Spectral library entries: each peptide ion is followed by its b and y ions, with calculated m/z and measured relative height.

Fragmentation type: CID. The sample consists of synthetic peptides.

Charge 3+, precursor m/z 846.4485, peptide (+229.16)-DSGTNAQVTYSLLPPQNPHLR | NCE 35
958.522 = 10000 "y8"
479.764 = 2700 "y8++"
1002.505 = 2000 "b8"
1071.606 = 1000 "y9"
903.437 = 900 "b7"
1579.817 = 900 "b13"
775.378 = 600 "b6"
861.469 = 600 "y7"
1103.553 = 500 "b9"
522.315 = 400 "y4"
636.358 = 400 "y5"
704.341 = 400 "b5"
764.416 = 400 "y6"
817.954 = 400 "y14++"
1535.833 = 400 "y13"
536.307 = 300 "y9++"
431.238 = 200 "y7++"
489.251 = 200 "b3"
590.298 = 200 "b4"
717.896 = 200 "y12++"
768.420 = 200 "y13++"
1125.571 = 200 "b19++"
1182.113 = 200 "b20++"
1184.690 = 200 "y10"
1271.722 = 200 "y11"
1466.732 = 200 "b12"
288.203 = 100 "y2"
345.197 = 100 "b1"
432.229 = 100 "b2"
881.984 = 100 "y15++"
1266.616 = 100 "b10"

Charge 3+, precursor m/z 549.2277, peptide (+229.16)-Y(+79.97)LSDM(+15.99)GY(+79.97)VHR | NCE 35
586.284 = 10000 "b2"
429.670 = 9302 "y6++"
711.297 = 8701 "y5"
473.200 = 8198 "b1"
788.343 = 8101 "b4"
530.700 = 5400 "y8++"
736.282 = 4199 "b9++"
411.246 = 3999 "y3"
487.184 = 3601 "y7++"
356.152 = 3201 "y5++"
175.119 = 2500 "y1"
312.178 = 2100 "y2"
587.242 = 2100 "y9++"
654.276 = 2100 "y4"
673.316 = 1600 "b3"
935.378 = 1400 "b5"
858.333 = 700 "y6"
327.642 = 500 "y4++"
992.400 = 500 "b6"
206.127 = 200 "y3++"
973.360 = 200 "y7"
156.593 = 100 "y2++"
1334.498 = 100 "b8"

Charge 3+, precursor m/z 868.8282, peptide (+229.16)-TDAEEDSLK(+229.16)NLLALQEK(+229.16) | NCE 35
894.493 = 10000 "b12++"
858.045 = 8999 "y11++"
930.582 = 8901 "y6"
837.951 = 7500 "b11++"
1080.120 = 7500 "y15++"
890.394 = 6802 "b6"
817.498 = 6401 "y5"
930.012 = 4900 "b13++"
781.409 = 4700 "b10++"
746.461 = 4099 "y4"
446.245 = 3999 "b2"
724.388 = 3401 "b9++"
633.377 = 2900 "y3"
1050.583 = 2900 "b15++"
986.554 = 2500 "b14++"
376.276 = 2300 "y1"
1157.709 = 1801 "y8"
505.318 = 1700 "y2"
757.987 = 1700 "y9++"
915.559 = 1700 "y12++"
646.325 = 1400 "b4"
1115.104 = 1300 "b16++"
980.080 = 1200 "y13++"
1043.666 = 1200 "y7"
1044.601 = 1100 "y14++"
775.367 = 1000 "b5"
814.529 = 900 "y10++"
1137.633 = 900 "y16++"
977.426 = 800 "b7"
517.282 = 600 "b3"
331.218 = 400 "b1"
1090.510 = 400 "b8"
1447.768 = 300 "b9"
1561.811 = 200 "b10"
1972.100 = 200 "b14"
579.358 = 100 "y8++"
1787.979 = 100 "b12"

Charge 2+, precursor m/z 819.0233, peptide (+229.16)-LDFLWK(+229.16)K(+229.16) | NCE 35
590.386 = 10000 "y5++"
1179.765 = 5801 "y5"
458.281 = 5601 "b2"
919.613 = 3899 "y3"
733.534 = 3000 "y2"
718.434 = 2600 "b4"
605.350 = 2300 "b3"
376.276 = 2200 "y1"
1032.697 = 1899 "y4"
1294.792 = 1899 "y6"
1261.771 = 1500 "b6"
647.900 = 1300 "y6++"
904.513 = 1300 "b5"
631.389 = 1200 "b6++"
343.254 = 800 "b1"
516.852 = 400 "y4++"

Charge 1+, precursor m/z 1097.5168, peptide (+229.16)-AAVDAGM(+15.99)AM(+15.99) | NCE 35
586.340 = 10000 "b4"
932.471 = 6802 "b8"
861.434 = 3301 "b7"
657.377 = 2500 "b5"
797.317 = 1899 "y8"
471.313 = 1700 "b3"
714.398 = 1500 "b6"
372.244 = 700 "b2"
627.211 = 200 "y6"
726.280 = 200 "y7"
512.184 = 100 "y5"

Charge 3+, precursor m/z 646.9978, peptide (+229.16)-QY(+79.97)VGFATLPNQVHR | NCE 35
750.401 = 10000 "y6"
375.704 = 3799 "y6++"
620.333 = 2700 "y11++"
757.348 = 2200 "b4"
904.417 = 1400 "b5"
539.305 = 1100 "y4"
432.246 = 1000 "y7++"
700.327 = 900 "b3"
882.937 = 900 "b13++"
964.532 = 900 "y8"
863.485 = 800 "y7"
975.454 = 800 "b6"
601.258 = 600 "b2"
482.770 = 500 "y8++"
518.288 = 500 "y9++"
312.178 = 400 "y2"
411.246 = 400 "y3"
653.348 = 400 "y5"
591.823 = 300 "y10++"
1076.502 = 300 "b7"
1189.586 = 300 "b8"
791.382 = 200 "y13++"
1035.569 = 200 "y9"
358.229 = 100 "b1"